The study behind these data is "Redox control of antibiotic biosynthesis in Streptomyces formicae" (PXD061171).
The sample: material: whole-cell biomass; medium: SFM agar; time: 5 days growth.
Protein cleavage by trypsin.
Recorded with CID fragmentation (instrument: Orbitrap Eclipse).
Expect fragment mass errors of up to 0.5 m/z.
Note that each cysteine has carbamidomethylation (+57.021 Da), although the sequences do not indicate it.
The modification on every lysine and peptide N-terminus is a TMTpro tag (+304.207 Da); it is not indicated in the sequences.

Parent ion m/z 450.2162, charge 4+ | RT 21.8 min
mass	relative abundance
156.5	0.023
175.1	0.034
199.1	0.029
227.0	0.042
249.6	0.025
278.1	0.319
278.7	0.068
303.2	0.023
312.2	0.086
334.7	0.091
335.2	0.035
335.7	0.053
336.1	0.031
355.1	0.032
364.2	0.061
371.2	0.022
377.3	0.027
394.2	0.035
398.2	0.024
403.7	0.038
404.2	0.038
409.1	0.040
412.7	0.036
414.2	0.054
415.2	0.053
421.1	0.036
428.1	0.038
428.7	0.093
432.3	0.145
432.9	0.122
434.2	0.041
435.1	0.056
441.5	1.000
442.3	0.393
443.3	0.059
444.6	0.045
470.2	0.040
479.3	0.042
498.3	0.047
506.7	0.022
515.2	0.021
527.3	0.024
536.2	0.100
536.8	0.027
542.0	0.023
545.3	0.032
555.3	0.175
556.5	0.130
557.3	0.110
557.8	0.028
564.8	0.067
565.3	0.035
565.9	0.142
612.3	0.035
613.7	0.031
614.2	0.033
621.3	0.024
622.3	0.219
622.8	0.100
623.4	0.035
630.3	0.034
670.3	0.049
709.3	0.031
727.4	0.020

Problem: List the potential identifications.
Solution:
  HPETSTNGDGGEHR, probability 99%

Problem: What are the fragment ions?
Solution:
y3	441.5
y5 2+	278.1
b9 2+	622.3
y5	555.3
y11 2+	565.9
b5 2+	428.7
b3 2+	334.7
y2	312.2
y7 2+	364.2
y4	498.3
y12 2+	630.3
y1	175.1
y7	727.4

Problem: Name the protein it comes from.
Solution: NYN domain-containing protein (KY5_2040c, A0A291Q689), residues 225 to 238.

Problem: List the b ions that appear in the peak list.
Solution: b3, b5 and b9.

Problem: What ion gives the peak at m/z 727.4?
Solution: You are looking at y7 at m/z 727.4, which corresponds to the last 7 residues (GDGGEHR), charge 1+.